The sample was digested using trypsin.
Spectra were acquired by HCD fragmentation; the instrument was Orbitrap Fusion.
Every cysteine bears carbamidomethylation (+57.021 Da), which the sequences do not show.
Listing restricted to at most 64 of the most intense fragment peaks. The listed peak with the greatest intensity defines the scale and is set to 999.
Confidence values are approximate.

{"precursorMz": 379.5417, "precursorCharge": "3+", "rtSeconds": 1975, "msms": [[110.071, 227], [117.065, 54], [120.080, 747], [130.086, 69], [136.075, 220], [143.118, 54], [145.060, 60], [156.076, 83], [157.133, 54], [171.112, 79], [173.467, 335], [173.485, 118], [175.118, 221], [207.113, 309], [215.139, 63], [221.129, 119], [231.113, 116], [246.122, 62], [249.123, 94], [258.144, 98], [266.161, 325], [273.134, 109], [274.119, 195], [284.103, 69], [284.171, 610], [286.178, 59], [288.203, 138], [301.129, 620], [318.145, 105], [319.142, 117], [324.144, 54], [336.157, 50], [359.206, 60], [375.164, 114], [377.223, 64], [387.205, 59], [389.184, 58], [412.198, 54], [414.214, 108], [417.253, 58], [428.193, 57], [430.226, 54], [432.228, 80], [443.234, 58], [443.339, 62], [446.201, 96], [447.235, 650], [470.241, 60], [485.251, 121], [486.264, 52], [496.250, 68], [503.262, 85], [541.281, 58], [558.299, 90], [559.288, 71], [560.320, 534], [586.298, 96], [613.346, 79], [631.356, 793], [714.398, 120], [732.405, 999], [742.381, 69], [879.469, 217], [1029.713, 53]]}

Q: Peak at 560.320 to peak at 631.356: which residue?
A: Observed difference: 71.036. Matching residue: alanine (A). Residue mass: 71.037.

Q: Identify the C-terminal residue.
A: K, lysine.

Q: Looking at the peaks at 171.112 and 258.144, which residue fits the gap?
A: Delta = 87.032; match: serine (S) (residue mass 87.032).

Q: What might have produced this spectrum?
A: {"LGSFTAIYHK": "99%"}

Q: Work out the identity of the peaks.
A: 284.171 is y2; 447.235 is y3; 560.320 is y4; 631.356 is y5; 732.405 is y6; 879.469 is y7; 171.112 is b2; 258.144 is b3; 130.086 is y1-NH3; 266.161 is y2-H2O; 714.398 is y6-H2O; 503.262 is y9-H2O++; 387.205 is b4-H2O; 559.288 is b6-H2O; 143.118 is a2; 117.065 is int(GS-CO); 145.060 is int(GS); 221.129 is int(FT-CO); 231.113 is int(FT-H2O); 249.123 is int(FT); 273.134 is int(YH-CO); 286.178 is int(TAI); 301.129 is int(YH); 318.145 is int(SFT-H2O); 336.157 is int(SFT); 414.214 is int(IYH); 485.251 is int(AIYH); 110.071 is H immonium; 120.080 is F immonium; 136.075 is Y immonium

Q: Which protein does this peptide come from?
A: 40S ribosomal protein S7 (rps7, B6JZK6), residues 168 to 177.

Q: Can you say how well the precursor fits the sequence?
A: Calculated m/z: 379.5415; error: +0.6 ppm.

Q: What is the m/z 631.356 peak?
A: m/z 631.356 is labelled y5, which refers to the last 5 residues (AIYHK), charge 1+.